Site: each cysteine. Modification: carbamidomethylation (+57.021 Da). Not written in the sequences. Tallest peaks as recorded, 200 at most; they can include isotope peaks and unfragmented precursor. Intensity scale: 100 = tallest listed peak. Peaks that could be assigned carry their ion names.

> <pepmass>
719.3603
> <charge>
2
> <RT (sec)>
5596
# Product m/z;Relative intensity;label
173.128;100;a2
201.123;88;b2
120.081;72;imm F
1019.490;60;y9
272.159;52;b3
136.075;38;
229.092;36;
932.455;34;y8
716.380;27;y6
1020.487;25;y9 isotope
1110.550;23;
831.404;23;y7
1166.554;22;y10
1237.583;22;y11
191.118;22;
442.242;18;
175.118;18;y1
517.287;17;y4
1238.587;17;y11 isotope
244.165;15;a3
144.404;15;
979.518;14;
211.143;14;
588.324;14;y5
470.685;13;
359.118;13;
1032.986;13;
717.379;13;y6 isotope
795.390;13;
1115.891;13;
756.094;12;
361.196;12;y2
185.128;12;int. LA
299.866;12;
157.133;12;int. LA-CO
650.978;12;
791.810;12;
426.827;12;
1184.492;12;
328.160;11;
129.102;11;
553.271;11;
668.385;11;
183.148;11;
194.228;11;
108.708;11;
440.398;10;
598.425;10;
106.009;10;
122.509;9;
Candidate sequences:
1) SLAFSTDQAGVWR (confidence 99%)
PTMs: none
Formula: C64H96N18O20
Mass error: +0.8 ppm
Explained intensity: 60%
Cleavages seen: 10 of 12
Protein: Cytochrome P450 1A1 (cyp1a1, O42457)
Location: 125-137
Neutral mass: 1436.706 Da

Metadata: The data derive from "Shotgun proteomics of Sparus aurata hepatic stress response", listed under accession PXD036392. Sample origin: Sparus aurata. Proteins were cut into peptides with trypsin. Instrument: Q Exactive.